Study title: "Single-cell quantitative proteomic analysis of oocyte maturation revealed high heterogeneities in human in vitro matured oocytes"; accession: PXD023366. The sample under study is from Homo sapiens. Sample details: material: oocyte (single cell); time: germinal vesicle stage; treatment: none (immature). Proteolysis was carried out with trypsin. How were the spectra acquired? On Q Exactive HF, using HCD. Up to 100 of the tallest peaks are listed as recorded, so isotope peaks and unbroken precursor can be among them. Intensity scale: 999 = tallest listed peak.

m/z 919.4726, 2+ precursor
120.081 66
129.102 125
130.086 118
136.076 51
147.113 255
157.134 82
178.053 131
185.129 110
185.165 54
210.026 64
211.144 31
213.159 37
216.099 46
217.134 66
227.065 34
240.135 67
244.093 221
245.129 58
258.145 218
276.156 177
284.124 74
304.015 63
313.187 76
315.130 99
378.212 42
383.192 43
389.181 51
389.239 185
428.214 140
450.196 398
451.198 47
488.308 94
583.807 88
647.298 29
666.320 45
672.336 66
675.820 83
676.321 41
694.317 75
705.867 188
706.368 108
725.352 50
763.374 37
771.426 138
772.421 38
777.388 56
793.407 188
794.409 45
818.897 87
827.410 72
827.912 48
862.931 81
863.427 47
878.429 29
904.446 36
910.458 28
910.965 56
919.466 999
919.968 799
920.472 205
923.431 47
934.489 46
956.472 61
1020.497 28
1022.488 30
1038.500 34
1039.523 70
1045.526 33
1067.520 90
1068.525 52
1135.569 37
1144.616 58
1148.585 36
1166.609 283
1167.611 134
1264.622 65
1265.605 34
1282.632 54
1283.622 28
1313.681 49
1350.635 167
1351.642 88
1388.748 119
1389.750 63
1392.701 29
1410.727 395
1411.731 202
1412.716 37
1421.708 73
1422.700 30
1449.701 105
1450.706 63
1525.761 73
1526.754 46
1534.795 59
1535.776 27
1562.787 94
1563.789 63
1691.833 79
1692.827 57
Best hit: LAQDPFPLYPGEVLEK with a sodium ion in place of a proton (+21.982 Da); the site is not settled 90%
Source protein: Major vault protein (MVP, Q14764)
Position in protein: 92-107
Species: Homo sapiens
Annotation: 120.081: F immonium; 129.102: y(1)-H2O; 130.086: y(1)-NH3; 136.076: Y immonium; 147.113: y(1); 157.134: a(2); 185.129: b(2); 185.165: internal VL-CO; 211.144: internal PL; 213.159: internal VL; 216.099: internal QD-CO; 217.134: internal PF-CO; 244.093: internal QD; 245.129: internal PF; 258.145: y(2)-H2O; 276.156: y(2); 313.187: b(3); 315.130: internal AQD; 389.239: y(3); 428.214: b(4); 488.308: y(4); 583.807: y(10)++; 647.298: internal PGE(+21.98)VLE; 672.336: b(6); 705.867: y(12)++; 706.368: y(12)++ isotope; 793.407: y(7); 794.409: y(7) isotope; 818.897: y(14)-NH3++; 827.410: y(14)++; 827.912: y(14)++ isotope; 862.931: y(15)++; 863.427: y(15)++ isotope; 910.458: prec-H2O++; 910.965: prec-NH3++; 919.466: prec++; 919.968: prec++ isotope; 920.472: prec++ 2nd isotope; 956.472: y(8); 1045.526: b(9); 1166.609: y(10); 1167.611: y(10) isotope; 1313.681: y(11); 1350.635: b(12); 1351.642: b(12) isotope; 1410.727: y(12); 1411.731: y(12) isotope; 1421.708: a(13); 1422.700: a(13) isotope; 1449.701: b(13); 1450.706: b(13) isotope; 1525.761: y(13); 1526.754: y(13) isotope; 1534.795: a(14); 1562.787: b(14); 1563.789: b(14) isotope; 1691.833: b(15); 1692.827: b(15) isotope